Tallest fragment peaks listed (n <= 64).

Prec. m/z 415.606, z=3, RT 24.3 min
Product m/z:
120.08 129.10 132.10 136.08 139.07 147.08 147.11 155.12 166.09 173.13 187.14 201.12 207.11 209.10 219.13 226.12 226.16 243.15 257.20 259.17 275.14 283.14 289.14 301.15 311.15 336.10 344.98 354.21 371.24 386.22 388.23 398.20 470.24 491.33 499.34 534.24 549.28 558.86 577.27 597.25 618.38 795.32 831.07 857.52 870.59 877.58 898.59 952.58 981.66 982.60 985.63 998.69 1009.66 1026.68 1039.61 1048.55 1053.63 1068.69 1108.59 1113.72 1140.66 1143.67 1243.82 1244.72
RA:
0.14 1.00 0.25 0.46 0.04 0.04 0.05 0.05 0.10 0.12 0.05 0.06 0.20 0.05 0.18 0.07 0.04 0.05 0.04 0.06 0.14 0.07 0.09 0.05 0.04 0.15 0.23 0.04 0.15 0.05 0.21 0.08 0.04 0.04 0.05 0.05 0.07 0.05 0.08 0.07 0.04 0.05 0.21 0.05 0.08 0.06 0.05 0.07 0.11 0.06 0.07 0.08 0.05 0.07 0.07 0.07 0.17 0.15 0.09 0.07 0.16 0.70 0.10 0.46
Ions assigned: 129.10 b2++ | 132.10 y1 | 201.12 y2-H2O | 219.13 y2 | 257.20 b2 | 354.21 b3-NH3 | 371.24 b3 | 499.34 b4 | 558.86 y10++ | 618.38 y6 | 998.69 a9 | 1009.66 b9-NH3 | 1026.68 b9 | 1113.72 b10
Top hit: KKNKKGKTISL
Certainty: 0.99
Close rivals: none found
Calculated mass: 1243.7976 Da
Intensity explained: 27%
Bonds covered: 7 of 10
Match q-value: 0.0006
Observed mass: 1243.796 Da
Order not shown by the fragments: G6-I9

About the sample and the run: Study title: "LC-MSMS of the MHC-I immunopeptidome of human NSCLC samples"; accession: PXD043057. Taxon: Homo sapiens. Sample details: material: lung tumor tissue; clinical group: non-small cell lung carcinoma; extract: MHC class I immunoprecipitation (W6/32), eluted peptides. The experiment did not involve protease digestion of the sample. The spectra were recorded on orbitrap.